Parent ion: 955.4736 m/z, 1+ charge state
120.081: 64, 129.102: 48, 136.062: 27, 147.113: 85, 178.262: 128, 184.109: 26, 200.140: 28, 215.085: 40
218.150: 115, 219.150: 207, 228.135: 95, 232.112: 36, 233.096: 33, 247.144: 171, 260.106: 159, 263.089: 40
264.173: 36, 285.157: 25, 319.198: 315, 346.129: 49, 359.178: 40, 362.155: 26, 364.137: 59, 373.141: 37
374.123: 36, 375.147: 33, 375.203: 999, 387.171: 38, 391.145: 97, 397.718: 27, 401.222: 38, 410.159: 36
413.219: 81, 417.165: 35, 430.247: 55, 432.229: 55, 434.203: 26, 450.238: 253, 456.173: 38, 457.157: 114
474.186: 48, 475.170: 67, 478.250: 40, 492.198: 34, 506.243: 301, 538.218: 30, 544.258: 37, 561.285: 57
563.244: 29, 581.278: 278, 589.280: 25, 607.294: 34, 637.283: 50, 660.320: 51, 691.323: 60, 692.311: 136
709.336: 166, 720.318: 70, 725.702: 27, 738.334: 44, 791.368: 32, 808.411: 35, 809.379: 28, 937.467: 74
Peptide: FVQMMTAK, 0.99
Modifications: none
Molecular formula: C42H70N10O11S2
Explained intensity: 75%
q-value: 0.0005
Source protein: Calmodulin-1 (CALM1, P0DP23)
Measured neutral mass: 954.466 Da
Labelled peaks: 375.20 -> b3; 319.20 -> y3; 506.24 -> b4; 581.28 -> y5; 450.24 -> y4; 219.15 -> a2; 247.14 -> b2; 709.34 -> y6; 260.11 -> internal QM; 692.31 -> y6-NH3; 218.15 -> y2; 391.15 -> internal QMM; 228.14 -> internal VQ; 147.11 -> y1; 937.47 -> prec-H2O; 720.32 -> b6-H2O; 120.08 -> immonium F; 691.32 -> y6-H2O; 364.14 -> internal MMT; 432.23 -> y4-H2O; 637.28 -> b5; 129.10 -> y1-H2O; 738.33 -> b6; 359.18 -> internal VQM; 263.09 -> internal MM; 215.09 -> internal MT-H2O; 478.25 -> a4; 232.11 -> internal QM-CO; 808.41 -> y7; 492.20 -> internal QMMT; 233.10 -> internal MT; 200.14 -> y2-H2O

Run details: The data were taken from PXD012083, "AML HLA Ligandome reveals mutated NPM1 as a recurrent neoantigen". Organism: Homo sapiens. Sample conditions: clinical group: acute myeloid leukemia; extract: HLA-bound peptides (immunoprecipitation). Note that the peptides were measured with no protease digestion. Fragmentation method: HCD.